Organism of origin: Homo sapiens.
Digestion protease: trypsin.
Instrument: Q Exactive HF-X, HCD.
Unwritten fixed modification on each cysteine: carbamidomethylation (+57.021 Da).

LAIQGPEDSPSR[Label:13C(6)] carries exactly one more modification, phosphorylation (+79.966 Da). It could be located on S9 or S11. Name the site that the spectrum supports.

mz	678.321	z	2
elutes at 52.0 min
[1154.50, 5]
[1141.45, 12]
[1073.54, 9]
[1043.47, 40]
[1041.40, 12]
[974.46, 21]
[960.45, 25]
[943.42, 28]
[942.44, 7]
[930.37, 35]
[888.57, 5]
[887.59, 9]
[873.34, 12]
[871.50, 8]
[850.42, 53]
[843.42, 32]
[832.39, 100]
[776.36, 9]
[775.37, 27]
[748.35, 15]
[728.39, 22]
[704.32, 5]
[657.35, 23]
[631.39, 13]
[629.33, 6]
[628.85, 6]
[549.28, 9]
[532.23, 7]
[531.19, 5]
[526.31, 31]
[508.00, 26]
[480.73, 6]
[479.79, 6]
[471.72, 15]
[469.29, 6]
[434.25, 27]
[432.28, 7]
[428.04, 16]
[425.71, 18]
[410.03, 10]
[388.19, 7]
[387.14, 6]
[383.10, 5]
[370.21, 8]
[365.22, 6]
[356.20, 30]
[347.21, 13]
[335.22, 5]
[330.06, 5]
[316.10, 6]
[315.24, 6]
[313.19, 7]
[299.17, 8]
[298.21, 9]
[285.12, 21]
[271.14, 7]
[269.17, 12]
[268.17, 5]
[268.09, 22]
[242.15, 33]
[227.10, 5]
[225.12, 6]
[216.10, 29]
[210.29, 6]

The modification is assigned to S9: LAIQGPEDS[Phospho]PSR[Label:13C(6)]. Agreement with y2 at 268.17 and y3 at 365.22 is found for S9 but not for S11.

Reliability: strong
Peak identities:
| m/z | ion |
|---|---|
| 268.17 | y2 |
| 365.22 | y3 |
| 532.23 | y4 |
| 873.34 | y7 |
| 930.37 | y8 |
| 298.21 | b3 |
| 347.21 | y3-H2O |
| 434.25 | y4-H3PO4 |
| 549.28 | y5-H3PO4 |
| 775.37 | y7-H3PO4 |
| 388.19 | y7-H3PO4(2+) |
| 832.39 | y8-H3PO4 |
| 960.45 | y9-H3PO4 |
| 1041.40 | y9-NH3 |
| 480.73 | y9-H3PO4(2+) |
| 1073.54 | y10-H3PO4 |
| 1154.50 | y10-NH3 |
| 629.33 | parent-H3PO4(2+) |
| 299.17 | internal IQG |
| 313.19 | internal AIQ |
| 370.21 | internal AIQG |